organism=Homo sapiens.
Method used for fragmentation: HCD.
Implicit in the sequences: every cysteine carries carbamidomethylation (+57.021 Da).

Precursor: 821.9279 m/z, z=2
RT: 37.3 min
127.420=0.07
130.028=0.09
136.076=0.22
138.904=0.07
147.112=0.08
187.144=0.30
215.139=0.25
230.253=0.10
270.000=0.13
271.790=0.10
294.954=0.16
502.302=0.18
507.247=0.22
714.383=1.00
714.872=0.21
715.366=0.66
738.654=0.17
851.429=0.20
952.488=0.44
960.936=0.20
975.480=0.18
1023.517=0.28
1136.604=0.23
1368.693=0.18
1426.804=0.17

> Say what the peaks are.
mz,ion
136.076,imm(Y)
147.112,y1
187.144,a2
215.139,b2
502.302,y4
507.247,b4
714.383,y6
714.872,y12^2
851.429,y7
952.488,y8
1023.517,y9
1136.604,y10
1368.693,b12

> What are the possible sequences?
{"TLYELATHPDVQQK": "99%"}

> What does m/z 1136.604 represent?
m/z 1136.604 = y10; the last 10 residues (LATHPDVQQK), charge 1+.